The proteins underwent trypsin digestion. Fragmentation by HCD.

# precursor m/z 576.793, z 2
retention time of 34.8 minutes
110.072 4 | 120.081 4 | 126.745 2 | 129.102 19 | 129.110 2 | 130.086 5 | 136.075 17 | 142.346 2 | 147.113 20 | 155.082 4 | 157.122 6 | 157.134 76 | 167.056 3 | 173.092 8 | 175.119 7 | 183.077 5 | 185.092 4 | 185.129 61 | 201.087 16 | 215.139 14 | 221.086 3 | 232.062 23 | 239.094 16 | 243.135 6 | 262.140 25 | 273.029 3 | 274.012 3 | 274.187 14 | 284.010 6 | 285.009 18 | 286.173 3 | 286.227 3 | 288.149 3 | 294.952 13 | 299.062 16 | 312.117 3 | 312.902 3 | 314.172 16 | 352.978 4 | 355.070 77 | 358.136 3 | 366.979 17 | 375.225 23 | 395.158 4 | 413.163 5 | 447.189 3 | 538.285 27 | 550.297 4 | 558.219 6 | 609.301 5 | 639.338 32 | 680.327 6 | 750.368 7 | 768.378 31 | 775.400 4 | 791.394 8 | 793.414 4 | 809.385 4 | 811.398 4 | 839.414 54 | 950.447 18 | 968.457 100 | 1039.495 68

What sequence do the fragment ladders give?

Precursor (2+) at m/z 576.793: neutral mass 1151.571 Da.

Here is the y series, read from the C-terminus and starting from water plus a proton (19.018):
y1 147.113: +128.095 = K
y2 262.140: +115.027 = D
y3 375.225: +113.085 = L/I
y4 538.285: +163.060 = Y
y5 639.338: +101.053 = T
y6 768.378: +129.040 = possibly E
y7 839.414: +71.036 = A
y8 968.457: +129.043 = E
y9 1039.495: +71.038 = A
MH+ - last y ion: 113.08 = L/I

b series, N-terminal end first, starting from the mass of a proton (1.007):
b2 185.129: +184.122 = possibly A + L/I (order not shown)
b3 314.172: +129.043 = E

These singly charged ions give only part of the sequence: LAEA[129.040]TYLDK. L is written for L/I.

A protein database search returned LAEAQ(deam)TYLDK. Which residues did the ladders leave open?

- Q(deam): calculated 129.043, observed 129.040
The peptide's calculated mass is 1151.571 Da.

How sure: near certain
Fragment matches: 129.102 y1-H2O, 130.086 y1-NH3, 136.075 imm(Y), 147.113 y1, 157.134 a2, 173.092 AE-CO internal, 183.077 AE-H2O internal, 185.129 b2, 201.087 AE internal, 262.140 y2, 286.173 a3, 314.172 b3, 375.225 y3, 538.285 y4, 639.338 y5, 750.368 y6-H2O, 768.378 y6, 839.414 y7, 950.447 y8-H2O, 968.457 y8, 1039.495 y9